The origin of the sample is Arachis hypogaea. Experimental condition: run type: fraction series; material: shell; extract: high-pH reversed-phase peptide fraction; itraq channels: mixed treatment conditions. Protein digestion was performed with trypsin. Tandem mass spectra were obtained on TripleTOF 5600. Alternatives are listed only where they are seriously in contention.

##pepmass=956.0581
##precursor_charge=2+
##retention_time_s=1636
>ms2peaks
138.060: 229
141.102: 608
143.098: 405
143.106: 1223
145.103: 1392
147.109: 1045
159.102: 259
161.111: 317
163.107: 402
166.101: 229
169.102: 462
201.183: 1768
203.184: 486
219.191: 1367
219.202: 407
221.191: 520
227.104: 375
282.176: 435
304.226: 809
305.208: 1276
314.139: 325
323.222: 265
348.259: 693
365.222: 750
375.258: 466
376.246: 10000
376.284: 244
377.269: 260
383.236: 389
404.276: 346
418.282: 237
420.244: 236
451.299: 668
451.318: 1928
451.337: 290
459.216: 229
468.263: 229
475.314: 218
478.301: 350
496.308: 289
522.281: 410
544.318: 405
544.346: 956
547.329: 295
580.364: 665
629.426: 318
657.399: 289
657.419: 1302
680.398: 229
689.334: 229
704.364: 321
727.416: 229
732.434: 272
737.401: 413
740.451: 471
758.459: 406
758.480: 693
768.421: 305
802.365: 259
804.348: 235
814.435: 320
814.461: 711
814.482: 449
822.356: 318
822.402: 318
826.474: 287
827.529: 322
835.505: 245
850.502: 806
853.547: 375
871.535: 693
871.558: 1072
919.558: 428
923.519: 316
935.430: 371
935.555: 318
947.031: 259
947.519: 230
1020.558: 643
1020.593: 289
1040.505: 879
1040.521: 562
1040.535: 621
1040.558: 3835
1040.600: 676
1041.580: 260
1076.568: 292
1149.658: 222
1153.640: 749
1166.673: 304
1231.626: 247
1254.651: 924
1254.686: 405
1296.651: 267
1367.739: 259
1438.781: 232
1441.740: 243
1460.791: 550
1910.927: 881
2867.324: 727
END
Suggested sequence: (itraq8)-APAITLPESFEK(itraq8)
How sure: 99%
Theoretical neutral mass: 1910.0974 Da
Precursor mass error: +2.2 ppm
Explained intensity: 42%
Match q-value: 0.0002
Identified fragments: 227.10 (int PE), 348.26 (a1+), 376.25 (b1+), 451.32 (y1+), 544.35 (b3+), 580.36 (y2+), 629.43 (a4+), 657.42 (b4+), 727.42 (y3+), 740.45 (b5-H2O+), 758.48 (b5+), 768.42 (y11++), 814.46 (y4+), 853.55 (b6-H2O+), 871.56 (b6+), 1040.56 (y6+), 1153.64 (y7+), 1166.67 (b9-H2O+), 1254.69 (y8+), 1438.78 (y10+), 1460.79 (b11+)